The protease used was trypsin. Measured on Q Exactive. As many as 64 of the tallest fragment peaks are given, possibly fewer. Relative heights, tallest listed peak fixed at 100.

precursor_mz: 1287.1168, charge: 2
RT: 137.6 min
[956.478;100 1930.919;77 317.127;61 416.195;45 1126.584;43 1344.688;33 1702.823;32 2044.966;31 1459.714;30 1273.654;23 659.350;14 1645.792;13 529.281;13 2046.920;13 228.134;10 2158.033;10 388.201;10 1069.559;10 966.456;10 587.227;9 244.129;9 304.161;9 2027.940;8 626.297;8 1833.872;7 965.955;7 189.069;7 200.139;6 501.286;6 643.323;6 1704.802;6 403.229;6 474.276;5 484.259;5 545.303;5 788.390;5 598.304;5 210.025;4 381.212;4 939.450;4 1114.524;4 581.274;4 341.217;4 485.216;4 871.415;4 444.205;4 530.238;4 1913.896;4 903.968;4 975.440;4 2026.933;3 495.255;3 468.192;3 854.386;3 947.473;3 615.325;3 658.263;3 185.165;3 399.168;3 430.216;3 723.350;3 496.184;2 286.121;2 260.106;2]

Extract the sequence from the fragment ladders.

Charge 2+ and m/z 1287.1168 put the neutral mass of the precursor at 2572.219 Da.

y-ion ladder, read starting at the C-terminus, from H2O plus a proton (19.018):
y2 304.161: +285.143 = a gap that could be E + R, or V + W
y3 403.229: +99.068 = V
y5 545.303: +142.074 = a gap consistent with A + A
y6 659.350: +114.047 = N
y7 788.390: +129.040 = E
y9 956.478: +168.088 = a gap that could be A + P
y10 1069.559: +113.081 = L/I
y11 1126.584: +57.025 = G
y12 1273.654: +147.070 = F
y13 1344.688: +71.034 = A
y14 1459.714: +115.026 = D
y15 1645.792: +186.078 = W
y16 1702.823: +57.031 = G
y17 1833.872: +131.049 = M
y18 1930.919: +97.047 = P
y19 2044.966: +114.047 = N
y20 2158.033: +113.067 = L/I
Delta (MH+ - last y): 415.19 = a gap, not read here

The b-ion series, read from the N-terminus, with a start of 1.007 (one proton):
b2 189.069: +188.062 = a gap that could be G + M, or S + T
b3 317.127: +128.058 = Q
b4 416.195: +99.068 = V
b5 529.281: +113.086 = L/I
b6 643.323: +114.042 = N
b8 871.415: +228.092 = a gap that could be D + L/I, or E + V, or M + P, or N + N
b10 1114.524: +243.109 = a gap that could be D + K, or G + W

Putting the steps together: <188.062>QVLNPMGWDAFGL<168.088>EN<142.074>V<285.143>. This is not a full sequence. L is written for L/I.

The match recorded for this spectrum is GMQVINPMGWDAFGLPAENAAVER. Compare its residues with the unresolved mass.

- GM: calculated 188.062, observed 188.062
- PA: calculated 168.090, observed 168.088
- AA: calculated 142.074, observed 142.074
- ER: calculated 285.144, observed 285.143
The peptide's calculated mass is 2572.220 Da.

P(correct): 0.99
Peak assignments: 189.069 [b2] | 200.139 [internal-QV-CO] | 228.134 [internal-QV] | 260.106 [internal-MQ] | 286.121 [internal-PMG] | 304.161 [y2] | 317.127 [b3] | 341.217 [internal-QVI] | 388.201 [a4] | 399.168 [b4-NH3] | 403.229 [y3] | 416.195 [b4] | 501.286 [a5] | 529.281 [b5] | 545.303 [y5] | 587.227 [internal-PMGWD] | 615.325 [a6] | 626.297 [b6-NH3] | 643.323 [b6] | 658.263 [internal-PMGWDA] | 659.350 [y6] | 723.350 [b7-NH3] | 788.390 [y7] | 854.386 [b8-NH3] | 871.415 [b8] | 939.450 [y9-NH3] | 956.478 [y9] | 965.955 [y18(2+)] | 966.456 [y18(2+)+i] | 1069.559 [y10] | 1114.524 [b10] | 1126.584 [y11] | 1273.654 [y12] | 1344.688 [y13] | 1459.714 [y14] | 1645.792 [y15] | 1702.823 [y16] | 1833.872 [y17] | 1913.896 [y18-NH3] | 1930.919 [y18] | 2026.933 [y19-H2O] | 2027.940 [y19-NH3] | 2044.966 [y19] | 2158.033 [y20]